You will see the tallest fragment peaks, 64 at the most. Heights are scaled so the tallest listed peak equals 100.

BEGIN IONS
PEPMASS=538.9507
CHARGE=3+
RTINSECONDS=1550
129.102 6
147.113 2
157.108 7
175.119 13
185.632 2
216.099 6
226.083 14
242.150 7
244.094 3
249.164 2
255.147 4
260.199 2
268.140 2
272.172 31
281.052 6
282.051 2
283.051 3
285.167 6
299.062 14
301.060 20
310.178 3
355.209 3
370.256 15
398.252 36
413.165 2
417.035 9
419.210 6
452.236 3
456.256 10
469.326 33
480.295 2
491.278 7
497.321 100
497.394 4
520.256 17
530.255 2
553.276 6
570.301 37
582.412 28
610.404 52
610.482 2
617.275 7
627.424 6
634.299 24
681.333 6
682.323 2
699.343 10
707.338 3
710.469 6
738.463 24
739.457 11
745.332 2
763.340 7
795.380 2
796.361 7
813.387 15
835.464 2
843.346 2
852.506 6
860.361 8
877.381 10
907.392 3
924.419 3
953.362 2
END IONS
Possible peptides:
* RQIVIQNENTM(ox)PR - 99%
Modified residues: oxidation on M11; Chemical formula: C66H115N23O22S; Intensity explained: 80%; Bond coverage: 11 of 12; Protein match: Fizzy-related protein homolog (FZR1, Q9UM11); Observed mass: 1613.830 Da; Order not fixed by the main ion series: R1-Q2
Annotated peaks: 175.119 is y1+, 272.172 is y2+, 419.210 is y3+, 520.256 is y4+, 634.299 is y5+, 763.340 is y6+, 877.381 is y7+, 285.167 is b2+, 398.252 is b3+, 497.321 is b4+, 249.164 is b4++, 610.404 is b5+, 738.463 is b6+, 852.506 is b7+, 491.278 is b8++, 157.108 is y1-H2O+, 255.147 is y2-NH3+, 355.209 is y3-CH4SO+, 456.256 is y4-CH4SO+, 570.301 is y5-CH4SO+, 617.275 is y5-NH3+, 699.343 is y6-CH4SO+, 745.332 is y6-H2O+, 813.387 is y7-CH4SO+, 860.361 is y7-NH3+, 268.140 is b2-NH3+, 480.295 is b4-NH3+, 370.256 is a3+, 469.326 is a4+, 582.412 is a5+, 710.469 is a6+, 216.099 is int(NT), 226.083 is int(NE-H2O), 242.150 is int(QI), 244.094 is int(NE)

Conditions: The sample was obtained from Homo sapiens. Fragmentation = HCD.